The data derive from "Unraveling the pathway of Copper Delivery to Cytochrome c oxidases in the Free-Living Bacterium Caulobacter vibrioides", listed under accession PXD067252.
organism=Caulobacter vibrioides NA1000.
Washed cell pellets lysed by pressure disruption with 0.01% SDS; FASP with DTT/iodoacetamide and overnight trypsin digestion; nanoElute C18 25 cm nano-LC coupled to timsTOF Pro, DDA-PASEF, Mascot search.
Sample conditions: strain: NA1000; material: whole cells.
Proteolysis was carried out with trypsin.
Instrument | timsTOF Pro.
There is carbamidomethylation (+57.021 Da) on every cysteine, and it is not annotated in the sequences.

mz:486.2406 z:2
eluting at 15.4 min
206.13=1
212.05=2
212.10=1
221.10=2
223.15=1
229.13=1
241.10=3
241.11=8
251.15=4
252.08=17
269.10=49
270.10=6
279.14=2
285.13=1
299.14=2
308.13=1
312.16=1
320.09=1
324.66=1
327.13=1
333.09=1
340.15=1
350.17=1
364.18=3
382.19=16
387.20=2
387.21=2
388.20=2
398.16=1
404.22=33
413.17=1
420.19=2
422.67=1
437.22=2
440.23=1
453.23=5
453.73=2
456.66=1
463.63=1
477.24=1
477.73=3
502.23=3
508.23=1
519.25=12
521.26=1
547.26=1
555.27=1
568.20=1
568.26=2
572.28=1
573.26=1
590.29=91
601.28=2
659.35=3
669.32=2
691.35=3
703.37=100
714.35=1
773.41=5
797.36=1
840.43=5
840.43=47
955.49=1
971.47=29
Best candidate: HMAEKEAR
Certainty: moderate, 65%
Competing matches: something unlisted (very low, 35%)
Peak labels:
  703.37 y6
  269.10 b2
  971.47 parent
  241.11 a2
  477.73 parent-NH3²⁺
  797.36 b7
  340.15 b3
  229.13 y2-NH3
  477.24 parent-H2O²⁺